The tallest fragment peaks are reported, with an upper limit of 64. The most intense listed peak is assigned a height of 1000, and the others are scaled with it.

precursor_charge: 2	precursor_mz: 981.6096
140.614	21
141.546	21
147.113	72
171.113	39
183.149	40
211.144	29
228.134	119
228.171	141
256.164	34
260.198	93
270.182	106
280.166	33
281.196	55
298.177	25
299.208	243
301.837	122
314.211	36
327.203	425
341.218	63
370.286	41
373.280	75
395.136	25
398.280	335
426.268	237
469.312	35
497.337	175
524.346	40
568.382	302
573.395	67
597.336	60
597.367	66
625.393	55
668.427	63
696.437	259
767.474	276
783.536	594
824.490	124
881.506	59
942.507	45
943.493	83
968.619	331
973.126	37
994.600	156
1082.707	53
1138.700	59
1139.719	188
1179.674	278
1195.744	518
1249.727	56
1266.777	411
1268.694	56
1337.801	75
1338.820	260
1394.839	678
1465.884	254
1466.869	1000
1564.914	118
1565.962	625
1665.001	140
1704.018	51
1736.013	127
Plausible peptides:
* VKAVVAGAAGGIGQPLSLLLK, probability 0.99
Formula: C90H160N24O24 | Calculated monoisotopic mass: 1961.2037 Da | Bond coverage: 16 of 20 | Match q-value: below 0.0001 | Protein match: Malate dehydrogenase (SMACR_07106, A0A8S8ZPP0) | Protein positions: 2-22 | Organism: Sordaria macrospora | Neutral mass: 1961.205 Da
Interpreted peaks:
140.614	21 = unknown
141.546	21 = unknown
147.113	72 = y1
171.113	39 = AV internal
183.149	40 = unknown
211.144	29 = b2-NH3
228.134	119 = VAG internal
228.171	141 = b2
256.164	34 = unknown
260.198	93 = y2
270.182	106 = AVV internal
280.166	33 = PLS-H2O internal
281.196	55 = b3-H2O
298.177	25 = PLS internal
299.208	243 = b3
301.837	122 = unknown
314.211	36 = unknown
327.203	425 = VVAG internal
341.218	63 = AVVA internal
370.286	41 = unknown
373.280	75 = y3
395.136	25 = unknown
398.280	335 = b4
426.268	237 = unknown
469.312	35 = unknown
497.337	175 = b5
524.346	40 = PLSLL internal
568.382	302 = b6
573.395	67 = y5
597.336	60 = unknown
597.367	66 = unknown
625.393	55 = b7
668.427	63 = unknown
696.437	259 = b8
767.474	276 = b9
783.536	594 = y7
824.490	124 = b10
881.506	59 = b11
942.507	45 = unknown
943.493	83 = unknown
968.619	331 = y9
973.126	37 = unknown
994.600	156 = b12
1082.707	53 = unknown
1138.700	59 = y11
1139.719	188 = unknown
1179.674	278 = b14
1195.744	518 = y12
1249.727	56 = y13-NH3
1266.777	411 = y13
1268.694	56 = unknown
1337.801	75 = y14
1338.820	260 = unknown
1394.839	678 = y15
1465.884	254 = y16
1466.869	1000 = unknown
1564.914	118 = y17
1565.962	625 = unknown
1665.001	140 = unknown
1704.018	51 = unknown
1736.013	127 = unknown

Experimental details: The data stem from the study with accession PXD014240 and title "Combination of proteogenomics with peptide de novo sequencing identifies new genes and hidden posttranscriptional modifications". The sample is from Sordaria macrospora. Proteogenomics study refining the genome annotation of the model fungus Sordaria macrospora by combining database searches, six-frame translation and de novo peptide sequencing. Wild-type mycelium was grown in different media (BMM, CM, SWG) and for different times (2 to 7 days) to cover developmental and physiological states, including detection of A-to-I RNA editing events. Experimental condition: strain: R19027 (wild type); genotype: wild type; genome: PRJNA391581; material: mycelium; time: 7 days; medium: BMM liquid medium; method: trypsin digestion, pH 8. Protease: trypsin.